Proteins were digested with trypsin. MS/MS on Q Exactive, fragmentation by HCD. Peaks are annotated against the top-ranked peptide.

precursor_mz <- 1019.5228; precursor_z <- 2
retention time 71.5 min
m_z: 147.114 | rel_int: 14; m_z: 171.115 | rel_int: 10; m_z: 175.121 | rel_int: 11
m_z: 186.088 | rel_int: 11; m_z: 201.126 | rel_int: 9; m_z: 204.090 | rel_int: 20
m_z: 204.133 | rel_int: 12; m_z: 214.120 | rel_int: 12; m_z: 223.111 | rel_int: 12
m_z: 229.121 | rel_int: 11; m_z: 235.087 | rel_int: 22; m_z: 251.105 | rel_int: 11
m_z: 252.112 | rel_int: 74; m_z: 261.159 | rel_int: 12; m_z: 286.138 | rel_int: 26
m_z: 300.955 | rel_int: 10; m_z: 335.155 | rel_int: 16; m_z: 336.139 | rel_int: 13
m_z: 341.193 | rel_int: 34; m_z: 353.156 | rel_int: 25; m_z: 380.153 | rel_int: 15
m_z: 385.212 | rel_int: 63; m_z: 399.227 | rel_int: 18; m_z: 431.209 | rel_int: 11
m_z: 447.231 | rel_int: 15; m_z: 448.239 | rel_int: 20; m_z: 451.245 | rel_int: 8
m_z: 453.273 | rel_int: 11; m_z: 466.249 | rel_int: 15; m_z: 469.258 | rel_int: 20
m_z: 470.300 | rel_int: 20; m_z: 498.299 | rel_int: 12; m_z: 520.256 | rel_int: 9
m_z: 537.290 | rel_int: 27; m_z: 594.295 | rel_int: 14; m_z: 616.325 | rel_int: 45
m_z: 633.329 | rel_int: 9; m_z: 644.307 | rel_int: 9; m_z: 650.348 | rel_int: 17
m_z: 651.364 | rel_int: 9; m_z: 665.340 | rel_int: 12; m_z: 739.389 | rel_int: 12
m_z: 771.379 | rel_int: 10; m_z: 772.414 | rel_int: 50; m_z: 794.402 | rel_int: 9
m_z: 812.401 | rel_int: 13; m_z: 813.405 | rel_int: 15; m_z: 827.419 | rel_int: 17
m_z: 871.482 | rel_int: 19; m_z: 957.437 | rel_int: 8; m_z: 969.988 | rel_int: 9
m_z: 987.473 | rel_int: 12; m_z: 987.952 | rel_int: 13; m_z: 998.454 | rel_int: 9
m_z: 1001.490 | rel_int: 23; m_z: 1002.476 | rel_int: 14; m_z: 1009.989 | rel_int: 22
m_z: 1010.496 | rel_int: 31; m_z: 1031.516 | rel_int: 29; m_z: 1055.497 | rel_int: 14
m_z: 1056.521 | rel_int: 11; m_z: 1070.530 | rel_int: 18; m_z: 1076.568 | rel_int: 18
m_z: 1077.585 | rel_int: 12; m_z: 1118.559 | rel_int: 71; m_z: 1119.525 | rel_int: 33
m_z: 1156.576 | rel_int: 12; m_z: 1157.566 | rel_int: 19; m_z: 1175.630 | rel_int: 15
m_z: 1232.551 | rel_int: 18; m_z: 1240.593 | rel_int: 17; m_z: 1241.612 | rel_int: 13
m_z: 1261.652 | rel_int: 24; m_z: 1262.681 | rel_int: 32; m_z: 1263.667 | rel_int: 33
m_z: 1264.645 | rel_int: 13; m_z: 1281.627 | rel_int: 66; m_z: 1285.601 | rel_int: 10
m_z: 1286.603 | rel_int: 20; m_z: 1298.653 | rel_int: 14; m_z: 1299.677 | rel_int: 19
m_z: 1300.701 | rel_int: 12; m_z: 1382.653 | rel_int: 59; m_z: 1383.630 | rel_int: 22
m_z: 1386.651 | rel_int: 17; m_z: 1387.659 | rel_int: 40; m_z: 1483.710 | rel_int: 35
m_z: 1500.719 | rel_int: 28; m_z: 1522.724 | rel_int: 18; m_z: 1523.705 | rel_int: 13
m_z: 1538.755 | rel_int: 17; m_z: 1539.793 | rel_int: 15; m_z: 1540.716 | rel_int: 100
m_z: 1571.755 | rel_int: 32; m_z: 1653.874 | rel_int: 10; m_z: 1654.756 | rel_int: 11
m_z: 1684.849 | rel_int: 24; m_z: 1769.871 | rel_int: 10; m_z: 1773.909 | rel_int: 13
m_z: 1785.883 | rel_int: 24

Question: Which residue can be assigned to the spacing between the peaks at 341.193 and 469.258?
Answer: Observed difference: 128.065. Matching residue: glutamine (Q). Residue mass: 128.059.

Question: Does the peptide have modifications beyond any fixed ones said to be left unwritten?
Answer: Yes, this peptide has carbamidomethylation on C11.

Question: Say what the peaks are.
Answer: y1 = 147.114; y2 = 204.133; y3 = 341.193; y4 = 469.258; y5 = 616.325; y7 = 772.414; y8 = 871.482; y9 = 1031.516; y10 = 1118.559; y11 = 1281.627; y12 = 1382.653; y13 = 1483.710; y14 = 1540.716; y15(2+) = 827.419; y18(2+) = 969.988; b4 = 385.212; b5 = 498.299; y4-H2O = 451.245; y14-H2O = 1522.724; y14-NH3 = 1523.705; b8-H2O = 739.389; a5 = 470.300; precursor-H2O(2+) = 1010.496; int(GIDL) = 399.227

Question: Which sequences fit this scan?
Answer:
1) VGIDLGTTYSC(cam)VGVFQHGK - high

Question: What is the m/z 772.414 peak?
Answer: For m/z 772.414, the assignment is y7: the last 7 residues (GVFQHGK), charge 1+.

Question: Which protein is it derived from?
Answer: Heat shock cognate 71 kDa protein (HSPA8, P11142), residues 7 to 25.